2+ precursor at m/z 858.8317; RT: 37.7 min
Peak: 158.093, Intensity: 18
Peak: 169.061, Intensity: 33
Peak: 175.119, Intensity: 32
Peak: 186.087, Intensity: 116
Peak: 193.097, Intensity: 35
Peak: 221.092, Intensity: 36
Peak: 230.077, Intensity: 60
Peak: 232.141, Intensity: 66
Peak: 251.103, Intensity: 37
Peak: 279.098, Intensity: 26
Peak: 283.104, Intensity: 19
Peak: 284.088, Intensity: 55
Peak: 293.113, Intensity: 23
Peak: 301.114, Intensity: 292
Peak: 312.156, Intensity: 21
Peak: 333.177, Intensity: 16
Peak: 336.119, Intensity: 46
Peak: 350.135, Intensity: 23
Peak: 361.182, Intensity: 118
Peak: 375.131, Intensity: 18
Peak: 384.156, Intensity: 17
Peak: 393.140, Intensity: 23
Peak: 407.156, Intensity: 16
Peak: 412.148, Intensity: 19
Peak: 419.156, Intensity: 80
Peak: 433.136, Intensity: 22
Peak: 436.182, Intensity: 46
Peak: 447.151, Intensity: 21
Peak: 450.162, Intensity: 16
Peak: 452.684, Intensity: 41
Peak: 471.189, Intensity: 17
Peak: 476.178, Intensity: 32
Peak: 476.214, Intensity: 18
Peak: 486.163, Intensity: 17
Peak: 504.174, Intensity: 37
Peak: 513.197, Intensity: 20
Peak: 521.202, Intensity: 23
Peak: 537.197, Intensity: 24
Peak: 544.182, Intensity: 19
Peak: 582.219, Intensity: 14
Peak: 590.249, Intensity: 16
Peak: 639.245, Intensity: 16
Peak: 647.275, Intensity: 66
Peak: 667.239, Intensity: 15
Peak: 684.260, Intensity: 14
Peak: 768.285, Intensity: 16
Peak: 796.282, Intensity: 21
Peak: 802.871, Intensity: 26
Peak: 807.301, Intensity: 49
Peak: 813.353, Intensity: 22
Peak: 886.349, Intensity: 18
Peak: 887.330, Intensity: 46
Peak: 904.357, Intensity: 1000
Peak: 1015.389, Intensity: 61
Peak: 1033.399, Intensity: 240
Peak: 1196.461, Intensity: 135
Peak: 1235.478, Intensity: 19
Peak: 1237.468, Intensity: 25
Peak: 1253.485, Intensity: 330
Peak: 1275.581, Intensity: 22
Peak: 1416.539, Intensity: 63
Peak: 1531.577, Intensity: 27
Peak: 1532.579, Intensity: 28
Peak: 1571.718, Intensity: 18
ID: ANDYGYEPC[+57.0215]GNDEGR (98%)
Chemical formula: C69H97N21O29S | Precursor error: +0.4 ppm | Share of listed intensity explained: 87% | Bond coverage: 13 of 14 | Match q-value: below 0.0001 | Taxon: Entamoeba histolytica | Neutral mass: 1715.649 Da | Residues the ladder does not order: A1-N2
Peaks accounted for: 158.093 [a2] | 169.061 [b2-NH3] | 175.119 [y1] | 186.087 [b2] | 193.097 [internal YG-CO] | 221.092 [internal YG] | 230.077 [internal ND] | 232.141 [y2] | 251.103 [internal DY-CO] | 279.098 [internal DY] | 283.104 [b3-H2O] | 284.088 [b3-NH3] | 293.113 [internal YE] | 301.114 [b3] | 336.119 [internal DYG] | 350.135 [internal GYE] | 361.182 [y3] | 384.156 [internal YGY] | 393.140 [internal NDY] | 447.151 [b4-NH3] | 450.162 [internal NDYG] | 452.684 [y8++] | 476.214 [y4] | 504.174 [b5-NH3] | 513.197 [internal YGYE] | 521.202 [b5] | 544.182 [internal PC[+57.0215]GND] | 590.249 [y5] | 647.275 [y6] | 667.239 [b6-NH3] | 684.260 [b6] | 796.282 [b7-NH3] | 807.301 [y7] | 886.349 [y8-H2O] | 887.330 [y8-NH3] | 904.357 [y8] | 1015.389 [y9-H2O] | 1033.399 [y9] | 1196.461 [y10] | 1235.478 [y11-H2O] | 1253.485 [y11] | 1416.539 [y12] | 1531.577 [y13] | 1532.579 [y13 isotope]

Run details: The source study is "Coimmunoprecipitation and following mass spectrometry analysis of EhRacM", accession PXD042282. Source organism: Entamoeba histolytica HM-1:IMSS. Recorded for this sample: strain: HM-1:IMSS; material: trophozoites; genotype: HA-EhRacM overexpression; treatment: DSP crosslinking; medium: BIS medium; extract: anti-HA co-immunoprecipitation eluate. Digestion enzyme: trypsin. Tandem mass spectra were obtained on Orbitrap Fusion Lumos.